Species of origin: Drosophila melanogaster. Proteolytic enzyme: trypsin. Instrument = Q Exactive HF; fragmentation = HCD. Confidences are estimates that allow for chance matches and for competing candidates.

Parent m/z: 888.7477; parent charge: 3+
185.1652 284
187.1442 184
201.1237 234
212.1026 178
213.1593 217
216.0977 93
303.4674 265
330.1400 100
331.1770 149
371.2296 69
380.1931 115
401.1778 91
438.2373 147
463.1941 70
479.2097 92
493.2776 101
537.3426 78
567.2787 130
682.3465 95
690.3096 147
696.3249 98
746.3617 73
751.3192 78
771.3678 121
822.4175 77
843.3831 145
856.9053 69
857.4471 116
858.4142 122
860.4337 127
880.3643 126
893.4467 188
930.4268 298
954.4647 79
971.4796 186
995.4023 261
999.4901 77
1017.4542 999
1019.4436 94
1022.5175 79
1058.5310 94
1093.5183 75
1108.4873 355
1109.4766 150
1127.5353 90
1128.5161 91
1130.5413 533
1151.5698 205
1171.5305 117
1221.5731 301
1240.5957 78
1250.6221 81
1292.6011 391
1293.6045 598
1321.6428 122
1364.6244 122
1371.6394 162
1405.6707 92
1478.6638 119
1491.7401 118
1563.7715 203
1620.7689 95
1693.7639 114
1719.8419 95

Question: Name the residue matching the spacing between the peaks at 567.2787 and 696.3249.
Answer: The gap amounts to 129.0462; the matching residue is glutamate (E) at residue mass 129.0426.

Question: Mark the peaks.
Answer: 438.2373 -> y3, 567.2787 -> y4, 696.3249 -> y5, 843.3831 -> y6, 930.4268 -> y7, 1017.4542 -> y8, 1130.5413 -> y9, 1293.6045 -> y10, 1364.6244 -> y11, 1478.6638 -> y12, 1693.7639 -> y14, 1093.5183 -> y19++, 201.1237 -> b2, 479.2097 -> b4, 690.3096 -> b6, 858.4142 -> b8, 971.4796 -> b9, 1058.5310 -> b10, 1371.6394 -> b13, 954.4647 -> b9-NH3, 212.1026 -> PN internal, 216.0977 -> SQ internal, 330.1400 -> SQN internal, 380.1931 -> PNPA internal, 401.1778 -> SQNA internal, 493.2776 -> PNPAI internal

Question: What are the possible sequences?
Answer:
1. SIYDPNPAISQNAYISSFEEYQK, probability 0.90

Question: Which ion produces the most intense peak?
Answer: The peak at m/z 1017.4542 belongs to y8, i.e. the last 8 residues (SSFEEYQK), charge 1+.

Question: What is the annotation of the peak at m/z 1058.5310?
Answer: The peak at m/z 1058.5310 is b10: the first 10 residues (SIYDPNPAIS), charge 1+.